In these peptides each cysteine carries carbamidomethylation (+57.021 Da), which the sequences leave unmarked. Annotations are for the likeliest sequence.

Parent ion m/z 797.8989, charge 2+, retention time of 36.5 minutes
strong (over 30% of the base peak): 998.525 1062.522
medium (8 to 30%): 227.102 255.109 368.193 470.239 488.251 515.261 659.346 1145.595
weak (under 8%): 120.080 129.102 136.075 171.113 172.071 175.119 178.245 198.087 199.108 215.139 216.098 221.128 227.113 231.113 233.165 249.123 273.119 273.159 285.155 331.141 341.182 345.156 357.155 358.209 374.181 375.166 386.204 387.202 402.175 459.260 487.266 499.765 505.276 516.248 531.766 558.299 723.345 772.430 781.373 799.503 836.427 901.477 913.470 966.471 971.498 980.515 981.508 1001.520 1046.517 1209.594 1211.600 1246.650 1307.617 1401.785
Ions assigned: 175.12 y1+ +R, 723.35 y6+, 836.43 y7+ +I, 1062.52 y9+ +PE, 531.77 y9++, 1209.59 y10+ +F, 171.11 b2+ +LG, 285.16 b3+ +N, 386.20 b4+ +T, 387.20 y3-NH3+, 558.30 y5-CH4SO+, 659.35 y6-CH4SO+, 772.43 y7-CH4SO+, 901.48 y8-CH4SO+, 998.53 y9-CH4SO+, 499.77 y9-CH4SO++, 1145.60 y10-CH4SO+, 1246.65 y11-CH4SO+, 368.19 b4-H2O+, 515.26 b5-H2O+, 516.25 b5-NH3+, 358.21 a4+, 255.11 int(GNT-H2O), 273.12 int(GNT), 120.08 immonium F
Proposed peptide: LGNTFPEITAM[Oxidation]QTR (confidence 0.99)
Mods: oxidation on M11; Elemental formula: C68H111N19O23S; Precursor mass error: +0.7 ppm; Explained intensity: 63%; Bond coverage: 7 of 13; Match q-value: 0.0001; Measured neutral mass: 1593.783 Da; Order not shown by the fragments: L1-G2, P6-E7, T9-T13

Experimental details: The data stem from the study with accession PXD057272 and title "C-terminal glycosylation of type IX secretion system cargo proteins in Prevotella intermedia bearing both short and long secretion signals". The biological source of the sample is Prevotella intermedia ATCC 25611 = DSM 20706. Cleavage enzyme: trypsin. Acquired on Orbitrap Fusion Lumos.